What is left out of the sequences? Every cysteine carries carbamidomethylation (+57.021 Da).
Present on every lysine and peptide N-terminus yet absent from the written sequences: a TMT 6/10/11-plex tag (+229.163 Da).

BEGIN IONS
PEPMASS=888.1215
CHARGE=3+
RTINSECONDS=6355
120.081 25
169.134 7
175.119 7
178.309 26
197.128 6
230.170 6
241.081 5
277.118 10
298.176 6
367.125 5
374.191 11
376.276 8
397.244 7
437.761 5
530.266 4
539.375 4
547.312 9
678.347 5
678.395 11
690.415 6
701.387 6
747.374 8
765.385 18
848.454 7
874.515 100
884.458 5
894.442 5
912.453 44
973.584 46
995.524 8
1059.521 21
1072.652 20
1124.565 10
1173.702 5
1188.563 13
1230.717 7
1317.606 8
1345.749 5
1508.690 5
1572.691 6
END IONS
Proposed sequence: LGM(+15.99)MSFFEEDGTVVPVTVVGFR (confidence 95%)
PTMs: oxidation on M3 | Precursor mass error: +1.6 ppm | Share of listed intensity explained: 86% | Bond coverage: 14 of 21 | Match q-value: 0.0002 | Neutral mass: 2661.343 Da
Interpreted peaks: imm F at 120.08, internal VP-CO at 169.13, y1 at 175.12, internal VP at 197.13, tag ion at 230.17, internal FE at 277.12, internal PVT at 298.18, internal TVVP at 397.24, y8++ at 437.76, b3 at 547.31, b4 at 678.35, y6 at 678.40, b5-CH4SO at 701.39, b5-H2O at 747.37, b5 at 765.39, b6-CH4SO at 848.45, y8 at 874.52, a6 at 884.46, b6-H2O at 894.44, b6 at 912.45, y9 at 973.58, b7-CH4SO at 995.52, b7 at 1059.52, y10 at 1072.65, b8-CH4SO at 1124.57, y11 at 1173.70, b8 at 1188.56, y12 at 1230.72, b9 at 1317.61, y13 at 1345.75, b12-H2O at 1572.69

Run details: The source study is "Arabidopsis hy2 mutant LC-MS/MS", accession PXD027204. The sample under study is from Arabidopsis thaliana. The sample: strain: Col-4; material: seedlings; genotype: wild type; medium: half-strength Murashige and Skoog, 1% sucrose, agar; fraction: 5. The protein sample was treated with trypsin for digestion. Peptides were fragmented with HCD and the spectra were recorded on Orbitrap Fusion Lumos.